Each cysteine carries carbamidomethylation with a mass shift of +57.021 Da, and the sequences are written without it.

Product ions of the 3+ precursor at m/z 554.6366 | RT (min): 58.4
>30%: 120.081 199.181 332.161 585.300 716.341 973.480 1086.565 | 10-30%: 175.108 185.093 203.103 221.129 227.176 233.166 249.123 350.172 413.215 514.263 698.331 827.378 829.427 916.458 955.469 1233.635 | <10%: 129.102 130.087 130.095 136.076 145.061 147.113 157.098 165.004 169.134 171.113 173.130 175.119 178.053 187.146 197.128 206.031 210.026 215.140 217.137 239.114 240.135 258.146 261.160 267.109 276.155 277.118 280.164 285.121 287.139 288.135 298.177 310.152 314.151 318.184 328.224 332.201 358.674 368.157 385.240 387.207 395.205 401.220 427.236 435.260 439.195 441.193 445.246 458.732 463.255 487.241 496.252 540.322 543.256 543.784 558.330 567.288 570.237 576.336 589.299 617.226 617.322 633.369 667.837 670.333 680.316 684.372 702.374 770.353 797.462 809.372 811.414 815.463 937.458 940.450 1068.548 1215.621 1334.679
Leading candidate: LITTFIGSLMATHEK
Reliability: 0.99
Chemical formula: C75H124N18O22S; Mass error: +1.3 ppm; Explained intensity: 85%; Protein's organism: Gibberella zeae; Order taken from the database: none
Peak labels: 120.081: imm(F), 129.102: y1-H2O, 130.087: y1-NH3, 145.061: int(GS), 147.113: y1, 171.113: int(IG), 175.108: int(TT-CO), 185.093: int(TT-H2O), 187.146: int(IT-CO), 197.128: int(IT-H2O), 199.181: a2, 203.103: int(TT), 215.140: int(IT), 227.176: b2, 233.166: int(FI-CO), 239.114: int(TH), 249.123: y4-NH3²⁺, 258.146: y2-H2O, 261.160: int(FI), 267.109: int(HE), 276.155: y2, 310.152: int(ATH), 318.184: int(FIG), 328.224: b3, 332.161: int(TTF-H2O), 350.172: int(TTF), 358.674: y6²⁺, 368.157: int(THE), 395.205: y3-H2O, 413.215: y3, 439.195: int(ATHE), 441.193: int(MATH), 458.732: y8²⁺, 463.255: int(ITTF), 487.241: y9²⁺, 496.252: y4-H2O, 514.263: y4, 543.784: y10²⁺, 558.330: b5-H2O, 567.288: y5-H2O, 576.336: b5, 585.300: y5, 617.322: y11²⁺, 667.837: y12²⁺, 698.331: y6-H2O, 716.341: y6, 811.414: y7-H2O, 815.463: b8-H2O, 829.427: y7, 916.458: y8, 955.469: y9-H2O, 973.480: y9, 1068.548: y10-H2O, 1086.565: y10, 1215.621: y11-H2O, 1233.635: y11, 1334.679: y12

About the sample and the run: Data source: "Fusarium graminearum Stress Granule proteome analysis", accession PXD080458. The sample comes from Fusarium graminearum. Stress granule-enriched fraction separated by SDS-PAGE; bands excised and trypsin digested; EASY-nLC-1000 with PepMap C18, 90 min gradient; Q Exactive, positive mode, data-dependent top-10 HCD. Conditions of this sample: extract: stress granule-enriched fraction. Proteolysis: trypsin. Data were collected on Q Exactive.